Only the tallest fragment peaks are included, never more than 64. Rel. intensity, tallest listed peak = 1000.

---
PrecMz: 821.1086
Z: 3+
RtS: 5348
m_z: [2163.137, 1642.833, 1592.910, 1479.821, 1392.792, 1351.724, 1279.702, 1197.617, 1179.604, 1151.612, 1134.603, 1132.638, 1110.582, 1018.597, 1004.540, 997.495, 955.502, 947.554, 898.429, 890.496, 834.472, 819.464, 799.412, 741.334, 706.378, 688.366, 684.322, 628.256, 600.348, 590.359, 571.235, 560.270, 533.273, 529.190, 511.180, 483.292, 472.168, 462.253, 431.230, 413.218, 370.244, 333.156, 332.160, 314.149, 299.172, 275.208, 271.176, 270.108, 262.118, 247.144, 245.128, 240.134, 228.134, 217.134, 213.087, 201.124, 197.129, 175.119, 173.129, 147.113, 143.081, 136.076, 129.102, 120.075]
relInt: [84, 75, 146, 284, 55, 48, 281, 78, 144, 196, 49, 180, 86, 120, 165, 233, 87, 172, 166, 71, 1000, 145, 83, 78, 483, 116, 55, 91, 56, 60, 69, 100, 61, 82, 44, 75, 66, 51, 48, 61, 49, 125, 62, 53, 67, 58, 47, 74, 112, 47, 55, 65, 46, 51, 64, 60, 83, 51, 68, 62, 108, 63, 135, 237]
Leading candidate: AAVGPDSGDVISIFNALPFSVEKK
Estimated confidence: firm
PTMs: none | Bond coverage: 13 of 23 | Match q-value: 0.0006 | Protein: Uncharacterized protein (MELA_02082, A0A564ZLG0) | Location: 496-519 | Species: Candidatus Methylomirabilis
Interpreted peaks: y1 = 147.113 | y2 = 275.208 | y7 = 834.472 | y8 = 947.554 | y9 = 1018.597 | y10 = 1132.638 | y11 = 1279.702 | y12 = 1392.792 | y13 = 1479.821 | y14 = 1592.910 | y20 = 2163.137 | y21++ = 1110.582 | b2 = 143.081 | b4 = 299.172 | y1-H2O = 129.102 | y22-NH3++ = 1151.612 | a4 = 271.176 | IS-CO internal = 173.129 | IS internal = 201.124 | PD internal = 213.087 | PF-CO internal = 217.134 | AVG internal = 228.134 | PF internal = 245.128 | FN internal = 262.118 | GPD internal = 270.108 | PFS-H2O internal = 314.149 | PFS internal = 332.160 | FNA internal = 333.156 | PFSV internal = 431.230 | PDSGD internal = 472.168 | PFSVE internal = 560.270 | PDSGDV internal = 571.235 | PFSVEK internal = 688.366

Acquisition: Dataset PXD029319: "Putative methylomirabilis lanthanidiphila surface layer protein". Species of origin: Candidatus Methylomirabilis lanthanidiphila. Sample details: material: enriched S-layer patches from bioreactor enrichment culture; medium: nitrite mineral medium with methane; extract: S-layer enrichment (SDS boiling, ultracentrifugation). Proteolytic enzyme: trypsin. Data acquired on Q Exactive.